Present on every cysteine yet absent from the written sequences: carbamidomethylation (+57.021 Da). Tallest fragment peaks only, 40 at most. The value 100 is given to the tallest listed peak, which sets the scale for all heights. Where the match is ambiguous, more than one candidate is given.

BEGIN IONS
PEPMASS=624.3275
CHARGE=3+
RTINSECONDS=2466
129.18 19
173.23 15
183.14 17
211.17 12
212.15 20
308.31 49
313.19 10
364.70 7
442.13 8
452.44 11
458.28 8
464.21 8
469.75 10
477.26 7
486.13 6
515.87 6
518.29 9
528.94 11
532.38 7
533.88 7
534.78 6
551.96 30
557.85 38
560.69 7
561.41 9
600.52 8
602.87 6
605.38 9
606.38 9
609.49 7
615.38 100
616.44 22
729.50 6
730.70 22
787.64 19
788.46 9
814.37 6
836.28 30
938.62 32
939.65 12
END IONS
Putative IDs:
  EAPNTEYKPLLPNQTR, 0.99
PTMs: none
Elemental formula: C82H131N23O27
Calculated monoisotopic mass: 1869.9585 Da
Precursor error: +1.2 ppm
Matched intensity: 63%
Cleavages seen: 9 of 15
Ions assigned:
518.29 → y4
615.38 → y5 +P
308.31 → y5(2+)
364.70 → y6(2+) +L
938.62 → y8 +PL
469.75 → y8(2+)
533.88 → y9(2+) +K
730.70 → y12(2+) +TEY
787.64 → y13(2+) +N
836.28 → y14(2+) +P
557.85 → y14(3+)
515.87 → b9(2+)
183.14 → b2-18
458.28 → b8-18(2+)
173.23 → a2
616.44 → y5 iso1
939.65 → y8 iso1

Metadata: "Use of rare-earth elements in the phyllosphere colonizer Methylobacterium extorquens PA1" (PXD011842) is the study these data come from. Sampled organism(s): Methylorubrum extorquens PA1. Recorded for this sample: strain: PA1; material: bacterial cells; setting: in planta (Arabidopsis thaliana phyllosphere). Digestion of the proteins employed trypsin. Which instrument and fragmentation? Orbitrap Fusion and HCD. Low-resolution MS/MS; allow 0.5 m/z on fragment masses.